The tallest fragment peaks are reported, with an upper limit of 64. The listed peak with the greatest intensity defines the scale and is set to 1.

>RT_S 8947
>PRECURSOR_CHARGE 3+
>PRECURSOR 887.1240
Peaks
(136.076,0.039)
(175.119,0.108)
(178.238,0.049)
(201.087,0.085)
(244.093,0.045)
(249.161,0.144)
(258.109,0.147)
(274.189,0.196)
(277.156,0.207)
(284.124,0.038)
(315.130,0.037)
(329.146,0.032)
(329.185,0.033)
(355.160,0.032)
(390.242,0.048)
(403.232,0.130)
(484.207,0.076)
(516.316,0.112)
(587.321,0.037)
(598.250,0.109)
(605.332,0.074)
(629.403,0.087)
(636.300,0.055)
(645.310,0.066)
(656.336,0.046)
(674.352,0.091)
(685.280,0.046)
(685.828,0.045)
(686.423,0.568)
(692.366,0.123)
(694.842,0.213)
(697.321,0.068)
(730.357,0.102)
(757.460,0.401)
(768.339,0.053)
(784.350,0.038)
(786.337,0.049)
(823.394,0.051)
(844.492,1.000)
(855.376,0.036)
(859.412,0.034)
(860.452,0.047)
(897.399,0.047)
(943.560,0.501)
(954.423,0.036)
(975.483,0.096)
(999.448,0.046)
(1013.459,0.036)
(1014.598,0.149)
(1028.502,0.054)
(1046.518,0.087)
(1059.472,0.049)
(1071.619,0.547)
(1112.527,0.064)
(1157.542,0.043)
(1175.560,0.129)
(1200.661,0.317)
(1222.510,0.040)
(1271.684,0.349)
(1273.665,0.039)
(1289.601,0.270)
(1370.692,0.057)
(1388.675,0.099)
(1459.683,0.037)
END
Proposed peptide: IYLGGTSPADAENVAEGAVSAGLLEVR (99%)
Monoisotopic mass: 2658.3501 Da
Precursor error: +0.0 ppm
Bonds covered: 22 of 26
From protein: Staphylococcal nuclease domain-containing protein 1 (tsn-1, Q19328)
Residues: 113-139
Precursor neutral mass: 2658.350 Da
Residues the ladder does not order: I1-Y2, G4-T6, P8-A9
Fragment assignments: y1 = 175.119 | y2 = 274.189 | y3 = 403.232 | y4 = 516.316 | y5 = 629.403 | y6 = 686.423 | y7 = 757.460 | y8 = 844.492 | y9 = 943.560 | y10 = 1014.598 | y11 = 1071.619 | y12 = 1200.661 | b2 = 277.156 | b3 = 390.242 | b6 = 605.332 | b7 = 692.366 | b9 = 860.452 | b10 = 975.483 | b11 = 1046.518 | b12 = 1175.560 | b13 = 1289.601 | b14 = 1388.675 | b6-H2O = 587.321 | b7-H2O = 674.352 | b11-H2O = 1028.502 | b12-H2O = 1157.542 | a2 = 249.161 | internal AE = 201.087 | internal EN = 244.093 | internal ADA = 258.109 | internal PAD = 284.124 | internal AEN = 315.130 | internal AEGA = 329.146 | internal LGGT = 329.185 | internal PADA = 355.160 | internal PADAE = 484.207 | internal PADAEN = 598.250 | imm. Y = 136.076

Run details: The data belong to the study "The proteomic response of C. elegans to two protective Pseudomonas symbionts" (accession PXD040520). Sample origin: Caenorhabditis elegans. Conditions of this sample: material: whole body; genotype: wild type; treatment: Escherichia coli OP50 (control); time: 12 h post L4 (young adult); medium: peptone-free medium plates. Enzyme: trypsin. MS instrument: Orbitrap Fusion Lumos | fragmentation: HCD.